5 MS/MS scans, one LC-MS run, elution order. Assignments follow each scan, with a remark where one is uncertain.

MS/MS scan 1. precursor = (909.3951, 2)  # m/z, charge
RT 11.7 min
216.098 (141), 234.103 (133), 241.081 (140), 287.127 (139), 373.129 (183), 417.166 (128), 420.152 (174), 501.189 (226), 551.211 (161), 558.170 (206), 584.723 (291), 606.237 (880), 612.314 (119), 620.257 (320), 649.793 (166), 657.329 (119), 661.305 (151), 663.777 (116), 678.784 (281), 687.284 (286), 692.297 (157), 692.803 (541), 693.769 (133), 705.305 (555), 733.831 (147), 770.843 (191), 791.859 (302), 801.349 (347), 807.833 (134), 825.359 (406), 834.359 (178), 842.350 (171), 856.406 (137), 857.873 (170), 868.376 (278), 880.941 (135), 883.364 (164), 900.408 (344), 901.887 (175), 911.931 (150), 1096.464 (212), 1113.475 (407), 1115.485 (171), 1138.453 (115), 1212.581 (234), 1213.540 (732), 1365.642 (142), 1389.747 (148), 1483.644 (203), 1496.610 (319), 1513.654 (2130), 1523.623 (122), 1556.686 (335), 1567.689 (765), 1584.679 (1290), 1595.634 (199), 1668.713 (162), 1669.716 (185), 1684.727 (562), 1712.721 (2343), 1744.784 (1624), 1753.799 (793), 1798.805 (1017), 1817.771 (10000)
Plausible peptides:
1) MVGM[Oxidation]GQKDSYVGDEAQS - 65%
2) M[Oxidation]VGMGQKDSYVGDEAQS - 35%
Peaks accounted for, assuming the first:
  216.098 y2-H2O
  417.166 b4-H2O
  606.237 y6
  620.257 b6
  687.284 y7-H2O
  692.297 y13(2+)
  692.803 b13(2+)
  705.305 y7
  868.376 y8
  1096.464 b10-NH3
  1113.475 b10
  1496.610 b14-NH3
  1513.654 b14
  1556.686 a15
  1584.679 b15
  1668.713 y16-H2O
  1669.716 y16-NH3
  1712.721 b16
  1817.771 p

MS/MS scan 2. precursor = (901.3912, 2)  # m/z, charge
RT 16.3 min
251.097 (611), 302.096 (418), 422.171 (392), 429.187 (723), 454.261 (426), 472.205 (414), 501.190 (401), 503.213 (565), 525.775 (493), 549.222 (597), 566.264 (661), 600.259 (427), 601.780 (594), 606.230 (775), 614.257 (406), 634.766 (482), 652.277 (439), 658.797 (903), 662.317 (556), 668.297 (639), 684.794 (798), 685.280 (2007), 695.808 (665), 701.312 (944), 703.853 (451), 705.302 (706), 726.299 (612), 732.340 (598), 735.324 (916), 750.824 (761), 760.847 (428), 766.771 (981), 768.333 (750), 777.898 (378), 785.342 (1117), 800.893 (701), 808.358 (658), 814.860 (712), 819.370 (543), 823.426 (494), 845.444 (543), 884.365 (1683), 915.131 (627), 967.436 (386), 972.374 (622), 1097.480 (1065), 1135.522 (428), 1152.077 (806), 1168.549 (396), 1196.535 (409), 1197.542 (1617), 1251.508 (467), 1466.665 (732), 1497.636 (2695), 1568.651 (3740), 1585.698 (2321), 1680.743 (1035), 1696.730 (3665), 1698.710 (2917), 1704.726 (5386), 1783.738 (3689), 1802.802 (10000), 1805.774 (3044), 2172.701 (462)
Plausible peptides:
1) MVGMGQKDSYVGDEAQS - 99%
Modified residues: none
Monoisotopic mass: 1800.7658 Da
Bonds covered: 8 of 16
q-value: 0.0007
Peaks accounted for:
  302.096 int. GDE
  549.222 y5
  606.230 y6
  684.794 b13(2+)
  705.302 y7
  732.340 b7
  1097.480 b10
  1168.549 a11
  1196.535 b11
  1497.636 b14
  1568.651 b15
  1696.730 b16

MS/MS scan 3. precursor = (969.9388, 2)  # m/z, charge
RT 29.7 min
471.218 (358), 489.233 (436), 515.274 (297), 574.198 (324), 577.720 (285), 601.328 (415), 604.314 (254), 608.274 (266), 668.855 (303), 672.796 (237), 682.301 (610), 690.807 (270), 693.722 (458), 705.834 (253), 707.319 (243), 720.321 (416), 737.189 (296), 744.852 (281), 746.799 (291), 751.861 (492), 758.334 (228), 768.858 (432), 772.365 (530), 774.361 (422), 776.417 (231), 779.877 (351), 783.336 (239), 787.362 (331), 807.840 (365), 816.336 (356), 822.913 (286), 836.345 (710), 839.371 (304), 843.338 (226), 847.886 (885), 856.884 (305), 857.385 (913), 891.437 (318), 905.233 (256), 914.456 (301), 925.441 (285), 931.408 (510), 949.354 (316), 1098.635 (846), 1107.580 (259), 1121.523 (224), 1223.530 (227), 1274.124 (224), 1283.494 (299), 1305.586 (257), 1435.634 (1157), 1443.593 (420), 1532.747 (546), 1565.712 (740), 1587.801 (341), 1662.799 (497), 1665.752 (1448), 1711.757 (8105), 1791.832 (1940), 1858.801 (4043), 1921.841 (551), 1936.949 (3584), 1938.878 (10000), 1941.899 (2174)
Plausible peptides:
1) VQPYLDDFQNKWQEE - 30%
Peaks accounted for:
  471.218 b4-NH3
  489.233 int. PYLD
  601.328 b5
  1223.530 y9
  1662.799 b13
  1711.757 y13
  1791.832 b14
  1938.878 p

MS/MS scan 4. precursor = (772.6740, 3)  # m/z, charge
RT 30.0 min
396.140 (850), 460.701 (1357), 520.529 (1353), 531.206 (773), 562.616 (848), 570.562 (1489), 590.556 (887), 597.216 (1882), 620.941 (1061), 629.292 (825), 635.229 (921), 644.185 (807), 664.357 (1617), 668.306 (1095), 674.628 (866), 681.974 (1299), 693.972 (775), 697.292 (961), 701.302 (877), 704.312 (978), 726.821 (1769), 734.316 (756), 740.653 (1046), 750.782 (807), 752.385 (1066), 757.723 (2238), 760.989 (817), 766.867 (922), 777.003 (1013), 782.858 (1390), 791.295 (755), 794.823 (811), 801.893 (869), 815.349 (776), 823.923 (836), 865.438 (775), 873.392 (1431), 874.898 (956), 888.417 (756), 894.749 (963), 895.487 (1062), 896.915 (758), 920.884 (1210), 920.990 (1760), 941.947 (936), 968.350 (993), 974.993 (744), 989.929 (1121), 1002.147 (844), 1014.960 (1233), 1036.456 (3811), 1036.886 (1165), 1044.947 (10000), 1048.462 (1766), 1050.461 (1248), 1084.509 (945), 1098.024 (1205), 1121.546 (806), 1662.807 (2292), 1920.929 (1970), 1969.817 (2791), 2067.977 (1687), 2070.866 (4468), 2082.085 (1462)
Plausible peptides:
1) VQPYLDDFQNKWQEEM[Oxidation]ET - 40%
Peaks accounted for:
  396.140 y3
  734.316 y11-H2O(2+)
  968.350 y7
  1044.947 y16(2+)
  1662.807 b13
  2070.866 y16-H2O

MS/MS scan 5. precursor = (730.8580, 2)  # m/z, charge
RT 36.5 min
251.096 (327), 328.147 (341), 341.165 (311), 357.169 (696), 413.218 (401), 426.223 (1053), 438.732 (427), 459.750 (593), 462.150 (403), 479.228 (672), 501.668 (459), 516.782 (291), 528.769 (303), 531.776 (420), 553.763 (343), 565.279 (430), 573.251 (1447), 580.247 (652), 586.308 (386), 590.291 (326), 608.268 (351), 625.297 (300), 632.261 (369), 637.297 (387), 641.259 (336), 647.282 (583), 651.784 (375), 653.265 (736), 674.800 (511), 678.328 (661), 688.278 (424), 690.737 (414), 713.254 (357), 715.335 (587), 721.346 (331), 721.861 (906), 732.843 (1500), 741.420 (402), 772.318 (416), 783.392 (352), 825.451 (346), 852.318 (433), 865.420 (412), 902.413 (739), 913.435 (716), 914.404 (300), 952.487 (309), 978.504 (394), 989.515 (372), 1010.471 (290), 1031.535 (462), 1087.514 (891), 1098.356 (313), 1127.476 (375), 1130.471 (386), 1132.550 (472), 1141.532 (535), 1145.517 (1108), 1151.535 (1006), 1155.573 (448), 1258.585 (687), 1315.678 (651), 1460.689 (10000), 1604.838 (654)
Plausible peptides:
1) GLGTDEDTLNEILA - 85%
Modified residues: none
Monoisotopic mass: 1459.7042 Da
Bonds covered: 6 of 13
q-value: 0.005
Peaks accounted for:
  573.251 b6
  688.278 b7
  721.861 p-H2O(2+)
  902.413 b9
  1127.476 b11-H2O
  1132.550 y10
  1145.517 b11
  1258.585 b12

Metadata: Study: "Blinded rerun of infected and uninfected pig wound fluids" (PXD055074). Organism of origin: Sus scrofa domesticus. Sample details: material: wound fluid from dressing; time: 24 hours post infection (day 1); extract: endogenous peptides (30 kDa filtrate). Proteolysis was carried out with trypsin. For these measurements the instrument was timsTOF HT.